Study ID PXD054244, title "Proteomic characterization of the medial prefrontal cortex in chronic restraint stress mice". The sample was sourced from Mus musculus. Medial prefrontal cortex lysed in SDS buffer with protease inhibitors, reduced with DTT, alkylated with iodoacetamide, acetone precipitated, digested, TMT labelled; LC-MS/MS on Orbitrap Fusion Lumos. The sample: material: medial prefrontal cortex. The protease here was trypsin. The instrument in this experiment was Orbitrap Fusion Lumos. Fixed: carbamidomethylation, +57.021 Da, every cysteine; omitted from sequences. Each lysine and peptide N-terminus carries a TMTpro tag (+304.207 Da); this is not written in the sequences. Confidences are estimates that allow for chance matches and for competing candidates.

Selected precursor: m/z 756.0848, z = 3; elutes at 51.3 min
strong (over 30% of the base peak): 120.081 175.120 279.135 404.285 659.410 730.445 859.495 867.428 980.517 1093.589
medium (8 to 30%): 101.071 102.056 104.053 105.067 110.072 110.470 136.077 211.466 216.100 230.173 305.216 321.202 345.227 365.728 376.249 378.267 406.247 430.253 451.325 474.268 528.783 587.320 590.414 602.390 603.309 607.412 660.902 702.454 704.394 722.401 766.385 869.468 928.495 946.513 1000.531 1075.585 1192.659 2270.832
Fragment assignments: 175.120 -> y1 +R, 345.227 -> y3 +VA, 474.268 -> y4 +E, 603.309 -> y5 +E, 766.385 -> y6 +Y, 867.428 -> y7 +T, 980.517 -> y8 +L, 1093.589 -> y9 +L, 1192.659 -> y10 +V, 704.394 -> y12^2 +SQ, 404.285 -> b1 +V, 602.390 -> b3 +PT, 659.410 -> b4 +G, 730.445 -> b5 +A, 859.495 -> b6 +E, 946.513 -> b7 +S, 1075.585 -> y9-18, 928.495 -> b7-18, 702.454 -> a5, 216.100 -> internal-SQ, 101.071 -> imm. Q, 102.056 -> imm. E, 136.077 -> imm. Y, 305.216 -> intact tag
Matches:
#1 VPTGAESQVLLTYEEVAR (99%)
Modified residues: only the fixed ones
Formula: C94[13C]7H165N23[15N]2O33
Calculated monoisotopic mass: 2265.2177 Da
Error: +6.5 ppm
Intensity explained: 64%
Protein's organism: Mus musculus
Order taken from the database: P2-T3, V16-A17